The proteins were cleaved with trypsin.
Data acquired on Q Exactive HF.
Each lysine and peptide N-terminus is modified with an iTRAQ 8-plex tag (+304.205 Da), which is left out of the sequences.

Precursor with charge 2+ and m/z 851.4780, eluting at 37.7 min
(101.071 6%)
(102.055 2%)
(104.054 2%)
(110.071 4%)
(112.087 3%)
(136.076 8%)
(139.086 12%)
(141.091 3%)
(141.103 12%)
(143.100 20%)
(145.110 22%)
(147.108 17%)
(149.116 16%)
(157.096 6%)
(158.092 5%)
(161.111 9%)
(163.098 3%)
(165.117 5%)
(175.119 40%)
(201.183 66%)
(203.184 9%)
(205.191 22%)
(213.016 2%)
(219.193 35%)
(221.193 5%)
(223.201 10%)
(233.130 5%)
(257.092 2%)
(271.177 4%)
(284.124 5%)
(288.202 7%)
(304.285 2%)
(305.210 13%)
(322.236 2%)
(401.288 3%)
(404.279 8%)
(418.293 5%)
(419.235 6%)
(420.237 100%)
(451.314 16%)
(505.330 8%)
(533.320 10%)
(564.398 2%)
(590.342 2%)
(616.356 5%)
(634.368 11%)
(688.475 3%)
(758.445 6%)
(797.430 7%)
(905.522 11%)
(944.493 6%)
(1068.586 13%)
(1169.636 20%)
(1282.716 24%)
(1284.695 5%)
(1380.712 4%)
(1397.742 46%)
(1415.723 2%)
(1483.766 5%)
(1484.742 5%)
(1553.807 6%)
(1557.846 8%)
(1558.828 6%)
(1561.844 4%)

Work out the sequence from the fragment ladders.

Since the precursor at m/z 851.4780 has charge 2+, its neutral mass is 1700.941 Da.

Reading from the C-terminal end, the y series starts at water plus a proton (19.018):
y1 175.119: +156.101 = R
y2 288.202: +113.083 = L/I
y3 401.288: +113.086 = L/I
y? 758.445: +357.157 = a gap (residues unknown)
y? 905.522: +147.077 = F
y? 1068.586: +163.064 = Y
y? 1169.636: +101.050 = T
y? 1282.716: +113.080 = L/I
How far from the last y ion to MH+? 419.23 = D with the terminal +304.21

Beginning at a proton (1.007), read the b ions from the N-terminus:
b1 420.237: +419.230 = D with the terminal +304.21
b2 533.320: +113.083 = L/I
b3 634.368: +101.048 = T
b4 797.430: +163.062 = Y
b5 944.493: +147.063 = F

From these steps alone: DLTYF(357.157 Da)LLR. I and L are not distinguished.

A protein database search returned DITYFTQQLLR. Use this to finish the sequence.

The gap of 357.157 is TQQ, calculated 357.165.
Peptide mass: 1700.940 Da (calculated).

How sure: very strong
Fragment assignments:
175.119	y1
288.202	y2
401.288	y3
758.445	y6
905.522	y7
1068.586	y8
1169.636	y9
1282.716	y10
420.237	b1
533.320	b2
634.368	b3
797.430	b4
944.493	b5
158.092	y1-NH3
271.177	y2-NH3
616.356	b3-H2O
1397.742	b9-NH3
505.330	a2
101.071	immonium Q
112.087	immonium R-NH3
136.076	immonium Y
305.210	tag ion